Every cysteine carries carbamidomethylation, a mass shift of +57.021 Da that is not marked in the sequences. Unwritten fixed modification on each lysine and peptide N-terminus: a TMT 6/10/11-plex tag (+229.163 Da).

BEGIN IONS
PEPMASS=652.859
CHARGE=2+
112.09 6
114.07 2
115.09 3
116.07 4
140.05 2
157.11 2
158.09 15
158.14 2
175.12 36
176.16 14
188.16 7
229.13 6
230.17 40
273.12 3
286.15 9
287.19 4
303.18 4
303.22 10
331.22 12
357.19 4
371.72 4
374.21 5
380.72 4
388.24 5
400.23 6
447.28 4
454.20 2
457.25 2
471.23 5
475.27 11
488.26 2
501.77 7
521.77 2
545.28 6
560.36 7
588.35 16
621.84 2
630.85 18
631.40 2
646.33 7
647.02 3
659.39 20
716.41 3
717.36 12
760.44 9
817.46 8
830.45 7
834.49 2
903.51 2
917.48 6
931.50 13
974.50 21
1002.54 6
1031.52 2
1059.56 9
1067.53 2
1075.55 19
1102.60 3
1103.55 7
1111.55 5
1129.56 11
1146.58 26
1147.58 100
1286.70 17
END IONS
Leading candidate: TGSLATGNAGAR
Confidence: 0.99
PTMs: only the fixed ones
Matched intensity: 54%
Bonds covered: 11 of 11
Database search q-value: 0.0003
Source protein: Superoxide dismutase copper/zinc binding domain-containing protein (NEMVEDRAFT_v1g3582, A7RX84)
Residues: 107-118
Taxon: Nematostella vectensis
Observed mass: 1303.703 Da
Order not shown by the fragments: none
Fragment assignments: y1 at 175.12; y3 at 303.18; y4 at 374.21; y5 at 488.26; y6 at 545.28; y7 at 646.33; y8 at 717.36; y9 at 830.45; y10 at 917.48; y11 at 974.50; b1 at 331.22; b2 at 388.24; b3 at 475.27; b4 at 588.35; b5 at 659.39; b6 at 760.44; b7 at 817.46; b8 at 931.50; b9 at 1002.54; b10 at 1059.56; y1-18 at 157.11; y1-17 at 158.09; y2-17 at 229.13; y3-17 at 286.15; y4-17 at 357.19; y5-17 at 471.23; a1 at 303.22; a3 at 447.28; a4 at 560.36; a5 at 631.40; a8 at 903.51; TGN internal at 273.12; imm R-17 at 112.09; whole tag at 230.17

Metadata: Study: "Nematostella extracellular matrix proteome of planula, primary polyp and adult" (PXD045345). Sampled organism(s): Nematostella vectensis. Sample conditions: material: decellularized mesoglea (extracellular matrix). The proteins underwent trypsin digestion. The experiment used Q Exactive as its mass spectrometer.